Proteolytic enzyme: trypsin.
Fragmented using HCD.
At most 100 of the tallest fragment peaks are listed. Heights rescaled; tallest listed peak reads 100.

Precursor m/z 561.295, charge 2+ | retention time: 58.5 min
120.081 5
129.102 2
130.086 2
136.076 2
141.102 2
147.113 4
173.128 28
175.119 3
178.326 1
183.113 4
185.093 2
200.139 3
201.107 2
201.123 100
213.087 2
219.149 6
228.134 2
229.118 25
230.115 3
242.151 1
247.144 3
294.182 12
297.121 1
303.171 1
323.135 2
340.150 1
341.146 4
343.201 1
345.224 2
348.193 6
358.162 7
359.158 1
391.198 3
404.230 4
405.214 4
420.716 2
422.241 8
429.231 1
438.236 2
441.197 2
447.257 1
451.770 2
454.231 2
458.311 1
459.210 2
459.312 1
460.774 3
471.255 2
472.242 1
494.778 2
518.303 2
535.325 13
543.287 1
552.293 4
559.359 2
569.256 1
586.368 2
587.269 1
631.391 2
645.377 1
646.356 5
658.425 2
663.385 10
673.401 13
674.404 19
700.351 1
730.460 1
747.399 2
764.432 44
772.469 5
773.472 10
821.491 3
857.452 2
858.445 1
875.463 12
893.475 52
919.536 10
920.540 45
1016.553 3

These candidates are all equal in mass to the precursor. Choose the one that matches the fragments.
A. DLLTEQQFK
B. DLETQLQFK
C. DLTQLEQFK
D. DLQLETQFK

DLETQLQFK, candidate B.

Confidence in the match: 99%
Fragment ions:
120.081 → immonium F
129.102 → y1-H2O
130.086 → y1-NH3
147.113 → y1
201.123 → a2
229.118 → b2
230.115 → internal-TQ
242.151 → internal-QL
294.182 → y2
340.150 → b3-H2O
341.146 → internal-ETQ-H2O
343.201 → internal-TQL
358.162 → b3
359.158 → internal-ETQ
404.230 → y3-H2O
405.214 → y3-NH3
422.241 → y3
438.236 → y7-H2O^2+
441.197 → b4-H2O
459.210 → b4
471.255 → internal-TQLQ
472.242 → internal-LETQ
494.778 → y8-H2O^2+
518.303 → y4-NH3
535.325 → y4
552.293 → prec-H2O^2+
569.256 → b5-H2O
587.269 → b5
646.356 → y5-NH3
663.385 → y5
700.351 → b6
747.399 → y6-NH3
764.432 → y6
875.463 → y7-H2O
893.475 → y7